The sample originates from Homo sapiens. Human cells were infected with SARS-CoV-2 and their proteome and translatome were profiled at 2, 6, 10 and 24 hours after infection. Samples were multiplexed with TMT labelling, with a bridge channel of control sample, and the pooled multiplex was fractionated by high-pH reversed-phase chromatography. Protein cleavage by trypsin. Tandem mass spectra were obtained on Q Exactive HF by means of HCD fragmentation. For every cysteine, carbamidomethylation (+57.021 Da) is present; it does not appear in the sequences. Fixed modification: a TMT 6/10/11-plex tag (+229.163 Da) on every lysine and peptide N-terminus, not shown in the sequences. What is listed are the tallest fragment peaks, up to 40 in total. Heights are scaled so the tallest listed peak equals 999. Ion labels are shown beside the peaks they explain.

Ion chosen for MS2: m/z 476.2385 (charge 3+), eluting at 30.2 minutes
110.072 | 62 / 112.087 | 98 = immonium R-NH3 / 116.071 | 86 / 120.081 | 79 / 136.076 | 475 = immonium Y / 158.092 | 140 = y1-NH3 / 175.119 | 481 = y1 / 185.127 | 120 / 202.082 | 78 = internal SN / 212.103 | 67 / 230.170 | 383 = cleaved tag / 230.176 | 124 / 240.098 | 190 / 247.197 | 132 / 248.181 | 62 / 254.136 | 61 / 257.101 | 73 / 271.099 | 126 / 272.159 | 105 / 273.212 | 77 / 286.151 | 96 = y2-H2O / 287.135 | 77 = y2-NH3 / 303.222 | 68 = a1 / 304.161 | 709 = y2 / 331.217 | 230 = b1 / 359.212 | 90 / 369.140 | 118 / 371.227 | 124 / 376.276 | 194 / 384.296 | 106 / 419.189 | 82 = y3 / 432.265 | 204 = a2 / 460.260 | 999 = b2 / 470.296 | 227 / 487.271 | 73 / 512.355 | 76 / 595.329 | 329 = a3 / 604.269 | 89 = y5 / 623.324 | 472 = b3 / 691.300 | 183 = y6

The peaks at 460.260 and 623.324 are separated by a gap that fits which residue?
The gap is 163.064, which matches tyrosine (Y), residue mass 163.063.

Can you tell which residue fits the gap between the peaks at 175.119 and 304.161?
That is a gap of 129.042, so it matches glutamate (E) (residue mass 129.043).

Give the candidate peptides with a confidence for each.
- TEYLSNADER (prob. 99%)

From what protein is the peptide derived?
Cytoplasmic dynein 1 heavy chain 1 (DYNC1H1, Q14204), residues 3550 to 3559.

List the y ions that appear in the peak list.
y1, y2, y3, y5 and y6.

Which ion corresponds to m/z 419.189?
m/z 419.189 is assigned as y3, that is, the last 3 residues (DER), charge 1+.